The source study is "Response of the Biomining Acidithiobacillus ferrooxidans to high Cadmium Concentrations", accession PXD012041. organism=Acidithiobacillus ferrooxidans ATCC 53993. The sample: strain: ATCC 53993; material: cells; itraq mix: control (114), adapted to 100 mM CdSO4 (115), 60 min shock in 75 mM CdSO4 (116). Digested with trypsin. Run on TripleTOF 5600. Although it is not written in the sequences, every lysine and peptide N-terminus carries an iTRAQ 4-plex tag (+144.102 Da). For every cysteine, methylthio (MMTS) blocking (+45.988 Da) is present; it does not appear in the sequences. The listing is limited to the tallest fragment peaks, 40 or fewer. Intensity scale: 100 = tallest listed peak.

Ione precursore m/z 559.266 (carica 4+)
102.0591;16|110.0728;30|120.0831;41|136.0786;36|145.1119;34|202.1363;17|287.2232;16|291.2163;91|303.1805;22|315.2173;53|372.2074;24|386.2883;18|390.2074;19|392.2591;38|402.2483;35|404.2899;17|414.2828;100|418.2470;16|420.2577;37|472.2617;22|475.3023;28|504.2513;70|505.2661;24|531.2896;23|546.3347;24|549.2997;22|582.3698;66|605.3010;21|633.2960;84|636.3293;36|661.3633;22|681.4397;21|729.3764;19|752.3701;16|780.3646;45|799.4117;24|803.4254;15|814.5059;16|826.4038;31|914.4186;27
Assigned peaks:
291.2163 → y1
420.2577 → y2
549.2997 → y3
636.3293 → y4
914.4186 → y6
303.1805 → b2
390.2074 → b3
504.2513 → b4
633.2960 → b5
780.3646 → b6
402.2483 → y2-H2O
531.2896 → y3-H2O
605.3010 → a5
752.3701 → a6
120.0831 → immonium F
136.0786 → immonium Y
Assignment: SASNEFIGQEIDYSEEK
Certainty: 99%
Modifications: only the fixed ones | Calculated mass: 2233.0630 Da | From protein: FkbM family methyltransferase (DN052_14750, A0A2W1KDK9) | Position in protein: 155-171 | Organism: Acidithiobacillus ferrooxidans | Order taken from the database: S1-A2, I7-I11, D12-Y13